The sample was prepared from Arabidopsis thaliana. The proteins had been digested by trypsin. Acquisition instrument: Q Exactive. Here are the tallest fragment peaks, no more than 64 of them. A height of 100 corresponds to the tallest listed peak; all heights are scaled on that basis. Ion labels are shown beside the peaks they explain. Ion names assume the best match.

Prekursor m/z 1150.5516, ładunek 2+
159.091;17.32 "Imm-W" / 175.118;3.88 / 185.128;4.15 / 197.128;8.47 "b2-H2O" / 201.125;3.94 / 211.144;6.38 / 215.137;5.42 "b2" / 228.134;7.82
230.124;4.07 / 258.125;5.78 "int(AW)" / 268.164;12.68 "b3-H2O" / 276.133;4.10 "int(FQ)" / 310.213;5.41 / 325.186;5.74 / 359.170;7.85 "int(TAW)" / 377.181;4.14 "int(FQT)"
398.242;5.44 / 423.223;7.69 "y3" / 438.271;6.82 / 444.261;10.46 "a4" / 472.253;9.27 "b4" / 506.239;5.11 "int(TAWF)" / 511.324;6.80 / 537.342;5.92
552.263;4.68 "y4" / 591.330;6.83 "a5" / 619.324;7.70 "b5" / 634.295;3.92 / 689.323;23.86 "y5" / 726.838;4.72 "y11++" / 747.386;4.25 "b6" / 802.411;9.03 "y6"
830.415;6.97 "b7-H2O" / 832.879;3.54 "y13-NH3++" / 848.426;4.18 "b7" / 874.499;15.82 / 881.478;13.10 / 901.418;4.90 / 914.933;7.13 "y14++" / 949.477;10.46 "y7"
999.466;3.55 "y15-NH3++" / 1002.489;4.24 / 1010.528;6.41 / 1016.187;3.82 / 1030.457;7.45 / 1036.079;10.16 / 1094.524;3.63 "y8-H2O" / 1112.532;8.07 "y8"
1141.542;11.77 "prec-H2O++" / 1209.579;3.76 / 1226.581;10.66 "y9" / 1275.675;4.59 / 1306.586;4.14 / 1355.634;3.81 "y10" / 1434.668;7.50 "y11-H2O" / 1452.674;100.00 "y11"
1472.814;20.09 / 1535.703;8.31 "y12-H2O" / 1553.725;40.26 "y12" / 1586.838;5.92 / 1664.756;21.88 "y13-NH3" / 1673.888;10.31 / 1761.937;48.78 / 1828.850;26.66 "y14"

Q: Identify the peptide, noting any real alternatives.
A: LTAWFQTPENYFIHEFEK - firm, 99%
Likely also present: INPLVPVDLVIDHSVQVDVAR, charge 2, m/z 1149.64; its peaks: 175.118 [y1], 228.134 [b2], 325.186 [b3], 438.271 [b4], 537.342 [b5], 1761.937 [y16]